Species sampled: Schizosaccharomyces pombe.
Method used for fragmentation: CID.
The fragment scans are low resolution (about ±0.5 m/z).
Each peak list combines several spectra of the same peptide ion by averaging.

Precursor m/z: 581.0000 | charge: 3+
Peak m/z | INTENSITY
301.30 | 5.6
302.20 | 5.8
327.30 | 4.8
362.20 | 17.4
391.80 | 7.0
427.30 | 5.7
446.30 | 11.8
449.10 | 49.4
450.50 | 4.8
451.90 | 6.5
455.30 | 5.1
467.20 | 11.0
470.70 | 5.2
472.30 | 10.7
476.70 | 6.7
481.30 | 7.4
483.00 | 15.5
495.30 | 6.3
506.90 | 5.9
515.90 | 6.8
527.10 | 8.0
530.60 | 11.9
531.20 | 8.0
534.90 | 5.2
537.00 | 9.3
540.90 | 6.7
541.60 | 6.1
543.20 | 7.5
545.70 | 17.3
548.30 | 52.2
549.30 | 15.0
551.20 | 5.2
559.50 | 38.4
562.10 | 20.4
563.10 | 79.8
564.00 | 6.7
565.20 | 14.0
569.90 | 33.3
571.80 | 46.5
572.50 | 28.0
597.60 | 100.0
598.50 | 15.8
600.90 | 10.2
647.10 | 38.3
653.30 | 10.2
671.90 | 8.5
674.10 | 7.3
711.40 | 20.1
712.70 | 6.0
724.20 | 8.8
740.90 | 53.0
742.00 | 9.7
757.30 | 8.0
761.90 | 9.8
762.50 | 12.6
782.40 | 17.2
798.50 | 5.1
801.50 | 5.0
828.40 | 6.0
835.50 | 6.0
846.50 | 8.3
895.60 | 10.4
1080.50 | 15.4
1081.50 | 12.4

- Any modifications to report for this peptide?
  Modifications to report: none.

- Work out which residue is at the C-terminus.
  K (lysine).

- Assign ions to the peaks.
  y3 +NTK: 362.20
y4 +S: 449.10
y5 +V: 548.30
y8 +ANI: 846.50
y10++ +AL: 515.90
y11++ +I: 572.50
y12++ +G: 600.90
b7: 711.40
b8 +A: 782.40
b8++: 391.80
b9 +L: 895.60
b11 +AN: 1080.50
b11++: 540.90
b12++ +I: 597.60
b13++ +V: 647.10
y10-H2O++: 506.90
y15-H2O++: 740.90
y5 isotope: 549.30
b11 isotope: 1081.50

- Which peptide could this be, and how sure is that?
  #1 LEGIQGIALANIVSNTK - 99%